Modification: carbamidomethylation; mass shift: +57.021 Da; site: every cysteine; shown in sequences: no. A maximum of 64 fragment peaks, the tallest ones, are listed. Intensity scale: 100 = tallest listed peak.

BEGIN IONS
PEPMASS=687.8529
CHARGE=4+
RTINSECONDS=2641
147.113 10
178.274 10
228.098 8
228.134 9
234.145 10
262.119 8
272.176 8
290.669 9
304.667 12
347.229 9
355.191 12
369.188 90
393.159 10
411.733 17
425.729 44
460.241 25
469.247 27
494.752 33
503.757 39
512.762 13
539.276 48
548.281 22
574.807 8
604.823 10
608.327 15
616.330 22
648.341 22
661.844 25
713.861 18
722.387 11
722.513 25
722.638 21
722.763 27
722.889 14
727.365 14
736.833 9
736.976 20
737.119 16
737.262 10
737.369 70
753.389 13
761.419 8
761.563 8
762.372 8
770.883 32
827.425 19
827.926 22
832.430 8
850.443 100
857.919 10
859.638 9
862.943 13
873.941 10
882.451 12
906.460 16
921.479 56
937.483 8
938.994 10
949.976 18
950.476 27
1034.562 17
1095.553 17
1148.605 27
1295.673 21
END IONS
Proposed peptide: NRHSLEISSALNMFNIAPHGPDISK
Est. probability: 99%
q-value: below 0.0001
Measured neutral mass: 2747.382 Da
Identified fragments: 147.11 y1, 234.15 y2, 347.23 y3, 616.33 y6, 753.39 y7, 921.48 y9, 1034.56 y10, 1148.61 y11, 574.81 y11^2, 1295.67 y12, 648.34 y12^2, 713.86 y13^2, 770.88 y14^2, 827.43 y15^2, 862.94 y16^2, 906.46 y17^2, 608.33 b5, 304.67 b5^2, 737.37 b6, 369.19 b6^2, 425.73 b7^2, 937.48 b8, 469.25 b8^2, 512.76 b9^2, 1095.55 b10, 548.28 b10^2, 604.82 b11^2, 661.84 b12^2, 727.37 b13^2, 857.92 b15^2, 949.98 b17^2, 762.37 y14-NH3^2, 460.24 b8-H2O^2, 503.76 b9-H2O^2, 539.28 b10-H2O^2, 228.13 int LN, 262.12 int FN, 393.16 int NMF, 827.93 y15^2 13C, 950.48 b17^2 13C

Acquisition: The study covers Homo sapiens and Mus musculus. Experimental condition: genotype: JMJD5 catalytically dead mutant. Proteins were cut into peptides with trypsin. Run on Orbitrap Fusion Lumos, fragmented with HCD.